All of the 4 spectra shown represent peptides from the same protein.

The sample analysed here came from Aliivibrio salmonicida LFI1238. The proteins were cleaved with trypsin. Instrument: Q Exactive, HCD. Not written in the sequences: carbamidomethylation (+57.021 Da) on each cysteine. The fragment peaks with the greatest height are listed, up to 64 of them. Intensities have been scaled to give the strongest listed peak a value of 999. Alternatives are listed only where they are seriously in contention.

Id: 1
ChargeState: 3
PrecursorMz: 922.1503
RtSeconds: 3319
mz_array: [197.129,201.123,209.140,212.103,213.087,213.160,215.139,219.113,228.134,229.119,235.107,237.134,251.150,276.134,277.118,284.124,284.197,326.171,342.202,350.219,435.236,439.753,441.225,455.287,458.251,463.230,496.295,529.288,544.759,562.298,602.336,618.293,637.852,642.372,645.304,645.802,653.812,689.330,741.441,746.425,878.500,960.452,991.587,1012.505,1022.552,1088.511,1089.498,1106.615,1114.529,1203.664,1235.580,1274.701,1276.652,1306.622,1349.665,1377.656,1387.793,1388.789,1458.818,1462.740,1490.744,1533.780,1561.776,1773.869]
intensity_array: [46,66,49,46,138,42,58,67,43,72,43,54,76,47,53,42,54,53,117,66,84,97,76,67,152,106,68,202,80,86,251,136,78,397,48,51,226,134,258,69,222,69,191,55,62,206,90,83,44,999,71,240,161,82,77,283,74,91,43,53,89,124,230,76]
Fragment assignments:
458.251 → y3
529.288 → y4
642.372 → y5
741.441 → y6
878.500 → y7
439.753 → y7 2+
991.587 → y8
496.295 → y8 2+
1106.615 → y9
1203.664 → y10
602.336 → y10 2+
1274.701 → y11
637.852 → y11 2+
1387.793 → y12
1458.818 → y13
960.452 → b8
1088.511 → b10
544.759 → b10 2+
1235.580 → b11
618.293 → b11 2+
1306.622 → b12
653.812 → b12 2+
1377.656 → b13
689.330 → b13 2+
1490.744 → b14
1561.776 → b15
1773.869 → b17
1012.505 → b19 2+
441.225 → y3-NH3
645.304 → b12-NH3 2+
1349.665 → a13
1462.740 → a14
1533.780 → a15
201.123 → internal DL-CO
209.140 → internal HV-CO
213.087 → internal PD
213.160 → internal VI
219.113 → internal AF
229.119 → internal DL
237.134 → internal HV
251.150 → internal LH
276.134 → internal GAF
277.118 → internal FE
284.124 → internal APD
284.197 → internal VIA
326.171 → internal PDL
350.219 → internal LHV
463.230 → internal PDLH
562.298 → internal PDLHV
645.802 → b12-NH3 2+ isotope
1388.789 → y12 isotope
Possible identities: {"GNDQIRFEGAFAALAPDLHVIAPWR": "almost certain"}

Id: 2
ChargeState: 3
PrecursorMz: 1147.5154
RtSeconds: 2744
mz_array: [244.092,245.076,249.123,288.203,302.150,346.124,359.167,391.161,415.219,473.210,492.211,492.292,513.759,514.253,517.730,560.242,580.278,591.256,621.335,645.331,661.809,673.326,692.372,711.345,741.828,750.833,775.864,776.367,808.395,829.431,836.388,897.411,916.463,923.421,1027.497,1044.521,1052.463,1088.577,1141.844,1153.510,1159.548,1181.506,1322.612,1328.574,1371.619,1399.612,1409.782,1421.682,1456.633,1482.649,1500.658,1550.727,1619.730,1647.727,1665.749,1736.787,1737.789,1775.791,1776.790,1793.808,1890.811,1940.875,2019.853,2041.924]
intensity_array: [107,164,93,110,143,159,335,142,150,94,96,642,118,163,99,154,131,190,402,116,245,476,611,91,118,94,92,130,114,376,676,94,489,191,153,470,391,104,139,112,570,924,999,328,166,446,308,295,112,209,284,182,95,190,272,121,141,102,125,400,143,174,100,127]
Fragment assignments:
288.203 → y2
492.292 → y4
621.335 → y5
692.372 → y6
829.431 → y7
415.219 → y7 2+
916.463 → y8
1044.521 → y9
1159.548 → y10
580.278 → y10 2+
1322.612 → y11
661.809 → y11 2+
1421.682 → y12
711.345 → y12 2+
1550.727 → y13
775.864 → y13 2+
1665.749 → y14
1736.787 → y15
1793.808 → y16
897.411 → y16 2+
1940.875 → y17
2041.924 → y18
359.167 → b3
473.210 → b4
560.242 → b5
673.326 → b6
836.388 → b7
923.421 → b8
1052.463 → b9
1181.506 → b10
591.256 → b10 2+
1328.574 → b11
1399.612 → b12
1500.658 → b13
750.833 → b13 2+
1647.727 → b14
1775.791 → b16
1890.811 → b17
2019.853 → b18
1027.497 → y9-NH3
513.759 → y9-H2O 2+
514.253 → y9-NH3 2+
1776.790 → y16-NH3
517.730 → b9-H2O 2+
1482.649 → b13-H2O
741.828 → b13-H2O 2+
645.331 → a6
808.395 → a7
1153.510 → a10
1371.619 → a12
1619.730 → a14
1141.844 → precursor-NH3 3+
244.092 → internal DQ
245.076 → internal DE
249.123 → internal TF
346.124 → internal SEE
391.161 → internal FGAD
776.367 → y13 2+ isotope
1737.789 → y15 isotope
Possible identities: {"RSDNSLYSEEFATFGADEVYDQSHAEGFIR": "almost certain"}

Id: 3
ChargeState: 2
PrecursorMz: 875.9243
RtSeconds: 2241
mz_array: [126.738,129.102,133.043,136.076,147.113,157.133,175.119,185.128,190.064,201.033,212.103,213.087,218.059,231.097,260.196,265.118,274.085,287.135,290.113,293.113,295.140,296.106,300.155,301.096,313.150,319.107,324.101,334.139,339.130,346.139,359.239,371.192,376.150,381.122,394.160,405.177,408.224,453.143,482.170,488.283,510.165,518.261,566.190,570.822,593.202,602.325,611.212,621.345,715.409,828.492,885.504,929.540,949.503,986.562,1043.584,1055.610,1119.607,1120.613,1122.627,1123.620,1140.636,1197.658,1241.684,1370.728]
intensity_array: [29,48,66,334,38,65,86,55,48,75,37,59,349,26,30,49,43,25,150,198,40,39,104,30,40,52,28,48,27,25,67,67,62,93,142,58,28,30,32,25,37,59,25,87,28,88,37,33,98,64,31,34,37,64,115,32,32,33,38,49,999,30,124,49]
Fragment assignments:
175.119 → y1
359.239 → y3
488.283 → y4
602.325 → y5
715.409 → y6
828.492 → y7
929.540 → y8
986.562 → y9
1043.584 → y10
1140.636 → y11
570.822 → y11 2+
1241.684 → y12
621.345 → y12 2+
1370.728 → y13
218.059 → b2
381.122 → b3
510.165 → b4
611.212 → b5
1122.627 → y11-H2O
1123.620 → y11-NH3
593.202 → b5-H2O
190.064 → a2
482.170 → a4
157.133 → internal AL-CO
185.128 → internal AL
212.103 → internal PGG
213.087 → internal ET-H2O
231.097 → internal ET
265.118 → internal YE-CO
293.113 → internal YE
296.106 → internal CY-CO
313.150 → internal TPGG
324.101 → internal CY
376.150 → internal YET-H2O
394.160 → internal YET
453.143 → internal CYE
133.043 → Imm-C(cam)
136.076 → Imm-Y
Possible identities: {"GCYETPGGTIINEALR": "almost certain"}

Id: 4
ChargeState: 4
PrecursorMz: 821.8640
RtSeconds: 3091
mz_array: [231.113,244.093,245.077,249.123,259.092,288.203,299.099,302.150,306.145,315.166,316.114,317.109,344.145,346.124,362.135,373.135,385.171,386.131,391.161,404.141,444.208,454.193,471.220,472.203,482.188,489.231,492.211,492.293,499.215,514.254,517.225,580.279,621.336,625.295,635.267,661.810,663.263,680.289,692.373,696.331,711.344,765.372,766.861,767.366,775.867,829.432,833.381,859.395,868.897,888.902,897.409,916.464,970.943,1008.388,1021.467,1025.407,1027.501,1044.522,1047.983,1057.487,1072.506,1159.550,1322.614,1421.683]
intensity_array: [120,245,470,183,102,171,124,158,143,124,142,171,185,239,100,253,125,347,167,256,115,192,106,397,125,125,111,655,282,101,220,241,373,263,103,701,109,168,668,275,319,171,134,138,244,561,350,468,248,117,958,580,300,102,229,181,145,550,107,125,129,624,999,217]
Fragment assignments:
288.203 → y2
492.293 → y4
621.336 → y5
692.373 → y6
829.432 → y7
916.464 → y8
1044.522 → y9
1159.550 → y10
580.279 → y10 2+
1322.614 → y11
661.810 → y11 2+
1421.683 → y12
711.344 → y12 2+
775.867 → y13 2+
833.381 → y14 2+
868.897 → y15 2+
897.409 → y16 2+
970.943 → y17 2+
1021.467 → y18 2+
317.109 → b3
404.141 → b4
517.225 → b5
680.289 → b6
1025.407 → b9
1027.501 → y9-NH3
514.254 → y9-NH3 2+
766.861 → y13-H2O 2+
888.902 → y16-NH3 2+
1047.983 → y19-H2O 2+
299.099 → b3-H2O
386.131 → b4-H2O
499.215 → b5-H2O
663.263 → b6-NH3
1008.388 → b9-NH3
489.231 → a5
231.113 → internal TF-H2O
244.093 → internal DQ
245.077 → internal DE
249.123 → internal TF
259.092 → internal EE
306.145 → internal TFG
315.166 → internal NSL
316.114 → internal ADE
344.145 → internal DEV
346.124 → internal SEE
373.135 → internal GADE
391.161 → internal FGAD
767.366 → y13-H2O 2+ isotope
Possible identities: {"SDNSLYSEEFATFGADEVYDQSHAEGFIR": "almost certain"}

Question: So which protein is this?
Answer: Argininosuccinate synthase (argG, B6EMN8).

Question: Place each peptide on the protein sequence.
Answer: GNDQIRFEGAFAALAPDLHVIAPWR (127-151), GCYETPGGTIINEALR (276-291), RSDNSLYSEEFATFGADEVYDQSHAEGFIR (360-389), SDNSLYSEEFATFGADEVYDQSHAEGFIR (361-389).

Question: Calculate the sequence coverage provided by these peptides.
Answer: 18% (71 of 403 residues).